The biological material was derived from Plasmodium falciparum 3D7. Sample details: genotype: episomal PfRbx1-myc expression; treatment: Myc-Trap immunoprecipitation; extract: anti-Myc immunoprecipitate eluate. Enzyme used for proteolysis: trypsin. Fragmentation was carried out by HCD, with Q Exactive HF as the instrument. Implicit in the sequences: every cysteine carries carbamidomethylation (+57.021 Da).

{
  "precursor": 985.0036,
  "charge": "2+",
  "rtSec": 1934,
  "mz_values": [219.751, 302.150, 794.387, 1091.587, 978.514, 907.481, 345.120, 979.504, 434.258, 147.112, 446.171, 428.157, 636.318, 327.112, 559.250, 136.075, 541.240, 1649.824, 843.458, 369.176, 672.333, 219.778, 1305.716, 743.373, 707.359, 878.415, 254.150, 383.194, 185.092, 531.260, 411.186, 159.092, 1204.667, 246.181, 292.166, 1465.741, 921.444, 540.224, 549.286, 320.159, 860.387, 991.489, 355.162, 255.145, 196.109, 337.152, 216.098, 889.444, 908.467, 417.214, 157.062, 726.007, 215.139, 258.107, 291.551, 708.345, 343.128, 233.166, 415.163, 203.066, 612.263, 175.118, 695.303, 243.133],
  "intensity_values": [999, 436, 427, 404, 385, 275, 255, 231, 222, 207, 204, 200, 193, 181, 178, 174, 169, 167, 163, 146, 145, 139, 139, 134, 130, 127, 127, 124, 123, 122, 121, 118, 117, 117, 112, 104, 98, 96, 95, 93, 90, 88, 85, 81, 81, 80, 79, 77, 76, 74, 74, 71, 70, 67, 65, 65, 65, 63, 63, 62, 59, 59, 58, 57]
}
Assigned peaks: y1 +K (147.112), y2 +V (246.181), y4 +ST (434.258), y5 +D (549.286), y6 +S (636.318), y7 +A (707.359), y8 +S (794.387), y9 +L (907.481), y10 +A (978.514), y11 +L (1091.587), y12 +I (1204.667), y13 +T (1305.716), y14 +C (1465.741), y16 +PS (1649.824), b2 +YK[+27.9949] (320.159), b3 +P (417.214), b7 (878.415), b8 +L (991.489), b2-H2O (302.150), b7-H2O (860.387), a2 (292.166), internal-PS (185.092), internal-SD (203.066), internal-TI (215.139), internal-K[+27.9949]P (254.150), internal-PSC-H2O (327.112), internal-PSC (345.120), internal-PSCT (446.171), internal-PSCTI (559.250), internal-PSCTIL (672.333), imm. Y (136.075)
Candidate: YK[+27.9949]PSCTILALSASDSTVK, probability 0.55; alternatively [+27.9949]-YKPSCTILALSASDSTVK, probability 0.35
The site of the modification is ambiguous.
Protein: Pyruvate kinase (PF3D7_0626800, C6KTA4); Measured neutral mass: 1967.993 Da